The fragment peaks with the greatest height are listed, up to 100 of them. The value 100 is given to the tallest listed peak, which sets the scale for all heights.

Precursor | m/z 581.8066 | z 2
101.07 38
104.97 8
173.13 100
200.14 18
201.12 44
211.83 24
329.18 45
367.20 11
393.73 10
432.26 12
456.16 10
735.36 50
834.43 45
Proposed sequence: SLQVTSDERK
Certainty: high
Competing matches: none found
Modified residues: none | Precursor mass error: -0.3 ppm | Bonds covered: 4 of 9 | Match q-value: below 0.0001 | Residues the ladder does not order: S1-L2, T5-D7, E8-K10
Peak annotations:
101.07,Imm-Q
173.13,a2
201.12,b2
329.18,b3
432.26,y3
735.36,y6
834.43,y7

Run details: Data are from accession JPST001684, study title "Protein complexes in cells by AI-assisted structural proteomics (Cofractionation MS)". Taxon: Bacillus subtilis subsp. subtilis str. 168. Recorded for this sample: strain: 168. Proteins were digested with trypsin. Recorded on Q Exactive.